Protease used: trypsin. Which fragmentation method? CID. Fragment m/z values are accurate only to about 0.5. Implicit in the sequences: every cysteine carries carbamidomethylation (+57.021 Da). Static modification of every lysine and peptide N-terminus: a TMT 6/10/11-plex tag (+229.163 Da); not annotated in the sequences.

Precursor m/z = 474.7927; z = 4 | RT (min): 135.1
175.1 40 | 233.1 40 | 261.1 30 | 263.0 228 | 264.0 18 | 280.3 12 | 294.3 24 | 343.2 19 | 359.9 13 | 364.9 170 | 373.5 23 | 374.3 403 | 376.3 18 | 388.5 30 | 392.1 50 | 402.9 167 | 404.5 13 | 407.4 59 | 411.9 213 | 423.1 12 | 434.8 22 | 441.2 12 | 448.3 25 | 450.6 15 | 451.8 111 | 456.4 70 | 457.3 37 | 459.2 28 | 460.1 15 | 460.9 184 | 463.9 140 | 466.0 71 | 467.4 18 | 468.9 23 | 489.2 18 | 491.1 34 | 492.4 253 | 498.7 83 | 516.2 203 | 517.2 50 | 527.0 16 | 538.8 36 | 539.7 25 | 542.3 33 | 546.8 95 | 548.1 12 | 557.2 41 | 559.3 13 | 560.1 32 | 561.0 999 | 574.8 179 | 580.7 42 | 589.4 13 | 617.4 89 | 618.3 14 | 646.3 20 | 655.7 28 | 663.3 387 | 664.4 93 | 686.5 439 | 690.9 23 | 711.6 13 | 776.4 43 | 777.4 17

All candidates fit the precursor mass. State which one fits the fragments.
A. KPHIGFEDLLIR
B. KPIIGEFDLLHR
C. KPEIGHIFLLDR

C. Matched b and y ions: 9 for A, 7 for B and 23 for C.

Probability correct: 0.99
Fragment assignments: y1 at 175.1, b6(3+) at 374.3, y6(2+) at 388.5, y3 at 402.9, b7(3+) at 411.9, b8(3+) at 460.9, b4(2+) at 463.9, b5(2+) at 492.4, b9(3+) at 498.7, y4 at 516.2, y4 isotope at 517.2, y9(2+) at 542.3, b6(2+) at 561.0, b11(3+) at 574.8, b7(2+) at 617.4, y5 at 663.3, y5 isotope at 664.4, b8(2+) at 690.9, y6 at 776.4, y6 isotope at 777.4